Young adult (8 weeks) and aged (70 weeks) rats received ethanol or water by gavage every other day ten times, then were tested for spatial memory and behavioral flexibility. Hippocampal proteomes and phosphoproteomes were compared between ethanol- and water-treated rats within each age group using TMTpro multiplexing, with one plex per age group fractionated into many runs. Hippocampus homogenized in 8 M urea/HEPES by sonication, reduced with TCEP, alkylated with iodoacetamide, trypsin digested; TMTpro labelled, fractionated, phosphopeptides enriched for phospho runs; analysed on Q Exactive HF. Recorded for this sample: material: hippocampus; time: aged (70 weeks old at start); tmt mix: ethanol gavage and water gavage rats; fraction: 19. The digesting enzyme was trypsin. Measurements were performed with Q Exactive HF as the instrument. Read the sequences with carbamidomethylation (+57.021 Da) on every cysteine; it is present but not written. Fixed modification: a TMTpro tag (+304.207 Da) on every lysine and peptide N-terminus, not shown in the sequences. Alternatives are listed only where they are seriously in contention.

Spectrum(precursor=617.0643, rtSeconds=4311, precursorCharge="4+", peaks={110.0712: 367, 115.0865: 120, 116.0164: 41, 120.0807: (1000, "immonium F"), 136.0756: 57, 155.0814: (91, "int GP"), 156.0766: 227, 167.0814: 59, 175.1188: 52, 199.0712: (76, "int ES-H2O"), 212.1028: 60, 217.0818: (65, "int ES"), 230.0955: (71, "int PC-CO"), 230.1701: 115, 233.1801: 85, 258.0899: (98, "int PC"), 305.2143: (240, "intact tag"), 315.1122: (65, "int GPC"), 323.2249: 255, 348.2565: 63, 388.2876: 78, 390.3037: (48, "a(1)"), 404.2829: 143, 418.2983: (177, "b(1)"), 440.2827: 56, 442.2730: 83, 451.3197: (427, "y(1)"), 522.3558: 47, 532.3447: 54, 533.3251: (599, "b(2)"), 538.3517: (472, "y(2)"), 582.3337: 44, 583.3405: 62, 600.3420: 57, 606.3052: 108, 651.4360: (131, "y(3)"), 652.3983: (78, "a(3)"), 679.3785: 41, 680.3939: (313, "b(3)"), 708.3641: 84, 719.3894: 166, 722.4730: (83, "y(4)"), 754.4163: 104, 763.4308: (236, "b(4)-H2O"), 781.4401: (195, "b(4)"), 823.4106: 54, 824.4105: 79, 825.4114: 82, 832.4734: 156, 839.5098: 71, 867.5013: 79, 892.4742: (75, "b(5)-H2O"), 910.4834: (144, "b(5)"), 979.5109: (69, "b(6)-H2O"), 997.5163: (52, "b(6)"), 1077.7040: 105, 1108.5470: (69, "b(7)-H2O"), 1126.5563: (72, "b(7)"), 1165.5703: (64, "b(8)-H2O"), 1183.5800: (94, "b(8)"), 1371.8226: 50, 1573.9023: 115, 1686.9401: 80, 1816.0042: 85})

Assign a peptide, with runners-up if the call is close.
LDFTESEGPCSSEALSK (prob. 99%)

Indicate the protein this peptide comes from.
Eukaryotic translation initiation factor 4 gamma, 3 (Eif4g3, A0A8I6A378), residues 1586 to 1602 (not unique: other genes encoding it, 1).

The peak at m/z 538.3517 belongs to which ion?
Peak at m/z 538.3517, assigned y(2): the last 2 residues (SK), charge 1+.